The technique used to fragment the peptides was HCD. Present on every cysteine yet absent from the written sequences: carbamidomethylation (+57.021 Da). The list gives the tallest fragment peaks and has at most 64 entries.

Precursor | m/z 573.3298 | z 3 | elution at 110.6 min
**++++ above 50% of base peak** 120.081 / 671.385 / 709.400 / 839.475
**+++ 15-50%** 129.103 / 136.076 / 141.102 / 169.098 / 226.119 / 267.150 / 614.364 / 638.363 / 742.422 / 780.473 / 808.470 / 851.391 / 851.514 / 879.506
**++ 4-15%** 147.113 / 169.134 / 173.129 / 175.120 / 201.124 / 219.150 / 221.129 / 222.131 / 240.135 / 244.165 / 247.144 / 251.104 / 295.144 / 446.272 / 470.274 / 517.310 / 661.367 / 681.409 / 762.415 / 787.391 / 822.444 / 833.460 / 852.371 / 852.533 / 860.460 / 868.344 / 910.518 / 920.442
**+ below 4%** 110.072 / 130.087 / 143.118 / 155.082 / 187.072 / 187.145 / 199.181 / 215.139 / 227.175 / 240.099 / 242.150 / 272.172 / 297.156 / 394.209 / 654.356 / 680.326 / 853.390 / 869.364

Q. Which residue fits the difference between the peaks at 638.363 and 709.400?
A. Measured gap 71.037 versus residue mass 71.037: a match to alanine (A).

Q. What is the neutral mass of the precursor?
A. With 1.00728 as the proton mass, (m/z − 1.00728) × 3 = 1716.968 Da.

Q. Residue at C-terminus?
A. Arginine, symbol R.

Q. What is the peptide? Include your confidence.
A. ARELPAAVAPAGPASLAR [almost certain]

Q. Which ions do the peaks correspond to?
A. 141.10 (PA-CO internal), 155.08 (GP internal), 169.10 (PA internal), 173.13 (SL-CO internal), 175.12 (y1), 201.12 (SL internal), 226.12 (PAG internal), 240.14 (PAA internal), 242.15 (AAV internal), 297.16 (APAG internal), 394.21 (PAGPA internal), 446.27 (y4), 470.27 (b4), 517.31 (y5), 614.36 (y6), 638.36 (b6), 654.36 (y7-NH3), 671.39 (y7), 681.41 (a7), 709.40 (b7), 742.42 (y8), 780.47 (a8), 808.47 (b8), 822.44 (y9-NH3), 839.48 (y9), 851.51 (a9), 879.51 (b9), 910.52 (y10)

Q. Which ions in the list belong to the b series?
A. b4, b6, b7, b8 and b9.

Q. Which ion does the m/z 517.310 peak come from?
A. The signal at m/z 517.310 corresponds to y5, namely the last 5 residues (ASLAR), charge 1+.